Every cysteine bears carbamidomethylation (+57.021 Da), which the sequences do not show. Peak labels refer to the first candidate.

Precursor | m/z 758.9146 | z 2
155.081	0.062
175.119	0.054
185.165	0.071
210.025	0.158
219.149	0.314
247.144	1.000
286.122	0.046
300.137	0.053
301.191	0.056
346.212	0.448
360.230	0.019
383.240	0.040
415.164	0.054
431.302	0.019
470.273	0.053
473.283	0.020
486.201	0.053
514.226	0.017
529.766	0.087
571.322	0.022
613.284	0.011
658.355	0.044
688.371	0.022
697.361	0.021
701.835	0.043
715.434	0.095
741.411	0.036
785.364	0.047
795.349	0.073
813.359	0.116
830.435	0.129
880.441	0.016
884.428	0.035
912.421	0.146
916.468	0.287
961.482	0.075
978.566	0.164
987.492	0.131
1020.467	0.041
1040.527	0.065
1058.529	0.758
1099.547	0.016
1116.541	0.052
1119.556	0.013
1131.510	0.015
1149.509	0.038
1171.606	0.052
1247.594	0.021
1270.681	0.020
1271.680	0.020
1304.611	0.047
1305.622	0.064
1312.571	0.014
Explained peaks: 383.240 [y3 +HVK], 470.273 [y4 +S], 571.322 [y5 +T], 658.355 [y6 +S], 830.435 [y8 +AT], 961.482 [y9 +M], 1058.529 [y10 +P], 529.766 [y10++], 1171.606 [y11 +I], 1270.681 [y12 +V], 247.144 [b2 +VF], 346.212 [b3 +V], 1040.527 [y10-H2O], 219.149 [a2], 300.137 [int. PMA], 360.230 [int. FVI], 1271.680 [y12 M+1]
Likeliest peptide: VFVIPMATSTSHVK
Posterior probability: 99%
Close rivals: none in contention
Modified residues: none | Theoretical neutral mass: 1515.8119 Da | Precursor error: +1.8 ppm | Backbone bonds with an ion: 9 of 13 | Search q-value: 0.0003 | Measured neutral mass: 1515.815 Da | Residues whose order the peaks leave open: V1-F2, A7-T8, H12-K14

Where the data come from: Organism: Salmo salar. Experimental condition: material: blood plasma. Protease used: trypsin. The peptides were measured on Q Exactive.